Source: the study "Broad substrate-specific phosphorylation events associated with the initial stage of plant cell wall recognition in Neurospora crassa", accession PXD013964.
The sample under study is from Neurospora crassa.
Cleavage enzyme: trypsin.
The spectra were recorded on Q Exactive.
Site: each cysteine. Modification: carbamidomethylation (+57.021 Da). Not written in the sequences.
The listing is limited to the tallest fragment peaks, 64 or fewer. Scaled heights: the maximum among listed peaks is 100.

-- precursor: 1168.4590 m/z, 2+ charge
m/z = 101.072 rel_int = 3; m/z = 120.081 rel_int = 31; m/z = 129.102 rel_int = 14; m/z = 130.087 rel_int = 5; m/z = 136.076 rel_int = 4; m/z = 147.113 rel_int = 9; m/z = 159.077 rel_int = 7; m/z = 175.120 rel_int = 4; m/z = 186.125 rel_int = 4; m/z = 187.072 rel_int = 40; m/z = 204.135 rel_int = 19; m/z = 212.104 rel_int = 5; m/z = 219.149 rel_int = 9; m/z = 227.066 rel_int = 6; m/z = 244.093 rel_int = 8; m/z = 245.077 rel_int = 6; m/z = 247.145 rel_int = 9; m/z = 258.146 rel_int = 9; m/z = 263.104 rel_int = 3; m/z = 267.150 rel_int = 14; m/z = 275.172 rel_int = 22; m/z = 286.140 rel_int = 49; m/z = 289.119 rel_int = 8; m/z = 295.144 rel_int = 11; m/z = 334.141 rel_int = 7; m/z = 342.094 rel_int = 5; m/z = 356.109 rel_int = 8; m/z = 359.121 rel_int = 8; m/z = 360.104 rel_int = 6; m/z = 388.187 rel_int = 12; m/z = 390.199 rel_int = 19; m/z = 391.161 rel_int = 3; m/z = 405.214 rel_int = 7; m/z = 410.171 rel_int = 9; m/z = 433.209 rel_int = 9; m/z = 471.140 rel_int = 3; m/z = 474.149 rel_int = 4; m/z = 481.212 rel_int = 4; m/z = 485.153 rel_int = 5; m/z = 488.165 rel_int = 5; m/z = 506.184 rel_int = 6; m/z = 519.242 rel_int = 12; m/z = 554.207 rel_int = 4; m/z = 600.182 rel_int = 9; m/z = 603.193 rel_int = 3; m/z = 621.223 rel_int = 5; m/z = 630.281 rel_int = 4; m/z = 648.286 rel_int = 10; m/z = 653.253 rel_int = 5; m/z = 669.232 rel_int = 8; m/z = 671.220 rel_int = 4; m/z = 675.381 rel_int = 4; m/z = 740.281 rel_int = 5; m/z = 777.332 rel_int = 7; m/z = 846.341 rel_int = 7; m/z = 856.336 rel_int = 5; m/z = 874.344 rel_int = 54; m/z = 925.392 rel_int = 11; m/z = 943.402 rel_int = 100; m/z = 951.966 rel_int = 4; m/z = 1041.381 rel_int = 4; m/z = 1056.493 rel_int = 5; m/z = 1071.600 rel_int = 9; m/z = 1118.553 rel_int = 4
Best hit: GEVFFDQDDEIPS(ph)EEEDAGK (0.99)
Modifications: phosphorylation on S13
Elemental formula: C96H139N22O44P
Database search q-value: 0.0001
Observed mass: 2334.903 Da
Marked peaks:
- 101.072: immonium Q
- 120.081: immonium F
- 129.102: y1-H2O
- 130.087: y1-NH3
- 147.113: y1
- 159.077: a2
- 186.125: y2-H2O
- 187.072: b2
- 204.135: y2
- 219.149: internal-VF-CO
- 227.066: internal-DE-H2O
- 244.093: internal-DQ
- 245.077: internal-DE
- 247.145: internal-VF
- 258.146: a3
- 263.104: internal-FD
- 267.150: internal-FF-CO
- 275.172: y3
- 286.140: b3
- 295.144: internal-FF
- 342.094: internal-DDE-H2O
- 359.121: internal-DQD
- 360.104: internal-DDE
- 390.199: y4
- 391.161: internal-FDQ
- 405.214: a4
- 410.171: internal-FFD
- 433.209: b4
- 474.149: internal-DQDD
- 488.165: internal-QDDE
- 519.242: y5
- 648.286: y6
- 777.332: y7
- 943.402: y9-H3PO4
- 1041.381: y9
- 1056.493: y10-H3PO4